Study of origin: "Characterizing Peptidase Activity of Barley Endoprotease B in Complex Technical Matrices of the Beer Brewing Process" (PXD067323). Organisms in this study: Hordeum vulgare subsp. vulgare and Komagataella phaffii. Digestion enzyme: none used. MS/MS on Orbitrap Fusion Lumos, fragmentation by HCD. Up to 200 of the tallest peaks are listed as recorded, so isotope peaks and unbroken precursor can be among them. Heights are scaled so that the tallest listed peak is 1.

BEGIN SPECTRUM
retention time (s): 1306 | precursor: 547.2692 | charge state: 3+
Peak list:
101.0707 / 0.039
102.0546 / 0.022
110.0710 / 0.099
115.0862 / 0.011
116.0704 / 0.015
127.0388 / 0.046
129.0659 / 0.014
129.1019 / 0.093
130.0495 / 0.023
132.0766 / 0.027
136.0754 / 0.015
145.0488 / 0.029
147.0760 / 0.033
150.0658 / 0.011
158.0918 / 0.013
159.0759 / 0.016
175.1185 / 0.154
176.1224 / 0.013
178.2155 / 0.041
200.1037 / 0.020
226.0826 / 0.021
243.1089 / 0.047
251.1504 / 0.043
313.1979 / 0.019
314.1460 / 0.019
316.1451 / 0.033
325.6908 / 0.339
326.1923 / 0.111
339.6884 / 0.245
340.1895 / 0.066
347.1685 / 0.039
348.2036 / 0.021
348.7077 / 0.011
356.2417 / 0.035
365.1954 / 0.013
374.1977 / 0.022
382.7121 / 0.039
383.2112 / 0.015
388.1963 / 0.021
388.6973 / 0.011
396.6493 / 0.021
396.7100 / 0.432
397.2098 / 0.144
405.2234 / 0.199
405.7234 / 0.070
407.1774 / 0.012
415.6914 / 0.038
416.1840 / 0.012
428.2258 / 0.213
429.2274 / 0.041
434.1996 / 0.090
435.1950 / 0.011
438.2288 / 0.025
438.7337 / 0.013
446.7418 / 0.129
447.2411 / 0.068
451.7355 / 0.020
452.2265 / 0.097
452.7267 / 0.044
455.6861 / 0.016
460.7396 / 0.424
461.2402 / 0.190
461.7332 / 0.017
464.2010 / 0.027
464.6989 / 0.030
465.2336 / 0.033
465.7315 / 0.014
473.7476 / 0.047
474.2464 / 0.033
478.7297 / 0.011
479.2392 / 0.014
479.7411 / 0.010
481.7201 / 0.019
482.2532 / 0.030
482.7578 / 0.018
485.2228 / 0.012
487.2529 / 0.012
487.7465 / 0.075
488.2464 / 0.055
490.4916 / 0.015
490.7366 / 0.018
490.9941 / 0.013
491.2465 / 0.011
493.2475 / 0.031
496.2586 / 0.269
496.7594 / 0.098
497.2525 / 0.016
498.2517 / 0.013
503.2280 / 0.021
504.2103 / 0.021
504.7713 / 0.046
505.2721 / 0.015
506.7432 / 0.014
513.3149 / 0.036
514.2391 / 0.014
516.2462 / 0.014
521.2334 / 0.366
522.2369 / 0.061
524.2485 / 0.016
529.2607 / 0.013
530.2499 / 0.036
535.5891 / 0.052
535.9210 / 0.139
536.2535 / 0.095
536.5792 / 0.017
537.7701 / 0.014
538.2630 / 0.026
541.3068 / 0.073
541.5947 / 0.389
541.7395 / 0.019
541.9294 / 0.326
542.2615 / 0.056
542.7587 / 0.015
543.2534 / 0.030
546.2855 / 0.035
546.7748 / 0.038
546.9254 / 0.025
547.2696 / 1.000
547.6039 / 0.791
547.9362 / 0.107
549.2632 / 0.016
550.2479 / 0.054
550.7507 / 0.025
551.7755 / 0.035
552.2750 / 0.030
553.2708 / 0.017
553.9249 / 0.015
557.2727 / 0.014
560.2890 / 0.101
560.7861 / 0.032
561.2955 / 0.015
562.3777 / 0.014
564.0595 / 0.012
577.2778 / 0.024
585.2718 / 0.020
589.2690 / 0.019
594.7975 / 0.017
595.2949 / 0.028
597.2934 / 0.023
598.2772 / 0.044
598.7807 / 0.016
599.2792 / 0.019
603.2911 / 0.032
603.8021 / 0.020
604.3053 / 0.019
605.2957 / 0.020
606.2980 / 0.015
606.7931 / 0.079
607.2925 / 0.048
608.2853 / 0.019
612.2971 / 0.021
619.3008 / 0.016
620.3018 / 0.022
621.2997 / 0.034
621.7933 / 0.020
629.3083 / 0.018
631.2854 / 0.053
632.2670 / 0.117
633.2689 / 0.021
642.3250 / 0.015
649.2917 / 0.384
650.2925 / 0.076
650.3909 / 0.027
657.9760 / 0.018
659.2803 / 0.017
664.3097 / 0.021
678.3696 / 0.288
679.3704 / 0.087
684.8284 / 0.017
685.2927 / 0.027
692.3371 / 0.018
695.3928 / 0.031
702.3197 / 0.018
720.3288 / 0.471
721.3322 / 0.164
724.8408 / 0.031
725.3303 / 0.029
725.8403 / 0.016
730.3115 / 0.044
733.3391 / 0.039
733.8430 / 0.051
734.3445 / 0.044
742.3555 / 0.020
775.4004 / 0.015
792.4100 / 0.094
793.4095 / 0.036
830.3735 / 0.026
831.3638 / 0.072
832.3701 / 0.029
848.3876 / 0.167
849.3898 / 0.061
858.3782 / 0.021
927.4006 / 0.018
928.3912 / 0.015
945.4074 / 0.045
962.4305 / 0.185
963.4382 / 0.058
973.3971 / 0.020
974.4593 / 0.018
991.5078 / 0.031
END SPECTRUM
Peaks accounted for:
m/z 175.1185: y1 +R
m/z 347.1685: y3 +GD
m/z 434.1996: y4 +S
m/z 521.2334: y5 +S
m/z 649.2917: y6 +Q
m/z 720.3288: y7 +A
m/z 848.3876: y8 +Q
m/z 962.4305: y9 +N
m/z 481.7201: y9 2+
m/z 550.2479: y10 2+ +H
m/z 606.7931: y11 2+ +L
m/z 664.3097: y12 2+ +D
m/z 742.3555: y13 2+ +R
m/z 313.1979: b3 +GVR
m/z 428.2258: b4 +D
m/z 541.3068: b5 +L
m/z 678.3696: b6 +H
m/z 339.6884: b6 2+
m/z 792.4100: b7 +N
m/z 396.7100: b7 2+
m/z 460.7396: b8 2+ +Q
m/z 991.5078: b9 +A
m/z 496.2586: b9 2+
m/z 560.2890: b10 2+ +Q
m/z 603.8021: b11 2+ +S
m/z 733.3391: b14 2+ +SGD
m/z 158.0918: y1-NH3
m/z 504.2103: y5-NH3
m/z 631.2854: y6-H2O
m/z 632.2670: y6-NH3
m/z 316.1451: y6-H2O 2+
m/z 702.3197: y7-H2O
m/z 830.3735: y8-H2O
m/z 831.3638: y8-NH3
m/z 415.6914: y8-H2O 2+
m/z 945.4074: y9-NH3
m/z 541.7395: y10-NH3 2+
m/z 598.2772: y11-NH3 2+
m/z 733.8430: y13-NH3 2+
m/z 388.1963: b7-NH3 2+
m/z 451.7355: b8-H2O 2+
m/z 452.2265: b8-NH3 2+
m/z 487.2529: b9-H2O 2+
m/z 487.7465: b9-NH3 2+
m/z 551.7755: b10-NH3 2+
m/z 594.7975: b11-H2O 2+
m/z 595.2949: b11-NH3 2+
m/z 129.1019: a2
m/z 513.3149: a5
m/z 541.5947: prec-NH3 3+
m/z 547.2696: prec 3+
m/z 200.1037: internal-QA
m/z 243.1089: internal-NQ
m/z 251.1504: internal-LH
m/z 314.1460: internal-NQA
m/z 365.1954: internal-LHN
m/z 101.0707: imm. Q
m/z 110.0710: imm. H
m/z 176.1224: y1 iso1
m/z 340.1895: b6 2+ iso1
m/z 388.6973: b7-NH3 2+ iso1
m/z 397.2098: b7 2+ iso1
m/z 429.2274: b4 iso1
m/z 452.7267: b8-NH3 2+ iso1
m/z 461.2402: b8 2+ iso1
m/z 488.2464: b9-NH3 2+ iso1
m/z 496.7594: b9 2+ iso1
m/z 522.2369: y5 iso1
m/z 541.9294: prec-NH3 3+ iso1
m/z 542.2615: prec-NH3 3+ iso2
m/z 547.6039: prec 3+ iso1
m/z 547.9362: prec 3+ iso2
m/z 550.7507: y10 2+ iso1
m/z 552.2750: b10-NH3 2+ iso1
m/z 560.7861: b10 2+ iso1
m/z 598.7807: y11-NH3 2+ iso1
m/z 599.2792: y11-NH3 2+ iso2
m/z 604.3053: b11 2+ iso1
m/z 607.2925: y11 2+ iso1
m/z 633.2689: y6-NH3 iso1
m/z 650.2925: y6 iso1
m/z 679.3704: b6 iso1
m/z 721.3322: y7 iso1
m/z 734.3445: y13-NH3 2+ iso1
m/z 793.4095: b7 iso1
m/z 832.3701: y8-NH3 iso1
m/z 849.3898: y8 iso1
m/z 963.4382: y9 iso1
Plausible peptides:
1. GVRDLHNQAQSSGDR (0.99)
Mods: none | Formula: C64H106N26O25 | Matched intensity: 74% | Bond coverage: 12 of 14 | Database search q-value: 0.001 | Measured neutral mass: 1638.786 Da | Residues whose order the peaks leave open: G1-V2, G13-D14